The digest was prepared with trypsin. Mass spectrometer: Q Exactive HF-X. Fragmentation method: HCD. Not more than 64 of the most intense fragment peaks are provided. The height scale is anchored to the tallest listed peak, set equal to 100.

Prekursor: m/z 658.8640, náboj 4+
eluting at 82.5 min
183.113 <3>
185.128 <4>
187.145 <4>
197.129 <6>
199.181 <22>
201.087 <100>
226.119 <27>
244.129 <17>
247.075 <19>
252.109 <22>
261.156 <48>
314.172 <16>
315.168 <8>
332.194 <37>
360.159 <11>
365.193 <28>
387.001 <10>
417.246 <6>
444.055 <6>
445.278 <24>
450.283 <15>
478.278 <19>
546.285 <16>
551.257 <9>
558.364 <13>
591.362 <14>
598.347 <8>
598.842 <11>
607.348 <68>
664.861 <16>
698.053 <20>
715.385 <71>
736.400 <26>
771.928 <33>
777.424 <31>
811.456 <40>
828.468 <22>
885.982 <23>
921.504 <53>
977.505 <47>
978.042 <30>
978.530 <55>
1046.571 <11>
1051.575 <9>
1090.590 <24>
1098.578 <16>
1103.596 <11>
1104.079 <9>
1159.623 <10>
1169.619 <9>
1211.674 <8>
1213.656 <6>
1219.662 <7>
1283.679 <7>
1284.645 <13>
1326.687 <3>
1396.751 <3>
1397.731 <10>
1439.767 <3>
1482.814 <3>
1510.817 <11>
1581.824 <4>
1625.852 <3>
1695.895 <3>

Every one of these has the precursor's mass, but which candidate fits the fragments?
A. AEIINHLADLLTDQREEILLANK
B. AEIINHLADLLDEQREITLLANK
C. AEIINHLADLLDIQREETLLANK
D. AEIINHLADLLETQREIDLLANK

A, peptide AEIINHLADLLTDQREEILLANK. Count the b and y ions that match: 20 for A, 18 for B, 18 for C and 18 for D.

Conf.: firm
Fragment matches:
int. LA	185.13
b(2)	201.09
y(2)-NH3	244.13
int. NH	252.11
y(2)	261.16
b(3)	314.17
y(3)-NH3	315.17
y(3)	332.19
int. INH	365.19
y(4)	445.28
int. IINH	478.28
y(5)	558.36
y(10)-H2O(2+)	598.35
y(10)-NH3(2+)	598.84
y(10)(2+)	607.35
y(11)(2+)	664.86
y(18)(3+)	698.05
y(12)(2+)	715.39
y(13)(2+)	771.93
y(21)(3+)	811.46
y(14)(2+)	828.47
y(15)(2+)	885.98
y(16)(2+)	921.50
b(9)	977.51
y(17)(2+)	978.04
y(18)(2+)	1046.57
b(10)	1090.59
y(19)(2+)	1103.60